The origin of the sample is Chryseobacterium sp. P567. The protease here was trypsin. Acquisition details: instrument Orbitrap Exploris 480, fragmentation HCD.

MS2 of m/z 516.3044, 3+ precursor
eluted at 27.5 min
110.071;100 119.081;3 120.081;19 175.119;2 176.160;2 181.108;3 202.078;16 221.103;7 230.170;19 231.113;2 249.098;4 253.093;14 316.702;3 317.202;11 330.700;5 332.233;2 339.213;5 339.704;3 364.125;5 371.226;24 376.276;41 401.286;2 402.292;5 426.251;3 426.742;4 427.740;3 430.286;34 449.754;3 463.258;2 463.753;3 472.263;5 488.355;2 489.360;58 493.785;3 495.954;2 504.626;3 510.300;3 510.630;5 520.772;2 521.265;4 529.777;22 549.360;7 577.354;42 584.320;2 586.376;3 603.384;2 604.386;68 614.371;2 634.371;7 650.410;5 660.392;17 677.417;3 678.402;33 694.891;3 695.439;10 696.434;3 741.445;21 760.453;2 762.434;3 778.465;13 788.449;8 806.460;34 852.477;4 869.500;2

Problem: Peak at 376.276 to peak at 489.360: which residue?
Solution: The interval measures 113.084 and matches leucine or isoleucine (L/I), residue mass 113.084.

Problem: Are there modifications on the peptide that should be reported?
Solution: Yes. Present: a TMT 6/10/11-plex tag on the N-terminus and a TMT 6/10/11-plex tag on K9.

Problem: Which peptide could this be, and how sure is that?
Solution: [TMT6plex]-SLFTQHDIK[TMT6plex]
Est. probability: 99%
Close rivals: none

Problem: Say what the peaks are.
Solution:
110.071  Imm-H
120.081  Imm-F
230.170  tag ion
253.093  HD internal
317.202  b1+
371.226  y4++
376.276  y1+
402.292  a2+
426.251  y5-H2O++
426.742  y5-NH3++
430.286  b2+
463.258  b6-H2O++
463.753  b6-NH3++
472.263  b6++
489.360  y2+
510.300  p-H2O+++
510.630  p-NH3+++
520.772  b7-H2O++
521.265  b7-NH3++
529.777  b7++
549.360  a3+
577.354  b3+
586.376  y3-H2O+
604.386  y3+
650.410  a4+
660.392  b4-H2O+
678.402  b4+
741.445  y4+
778.465  a5+
788.449  b5-H2O+
806.460  b5+
852.477  y5-NH3+
869.500  y5+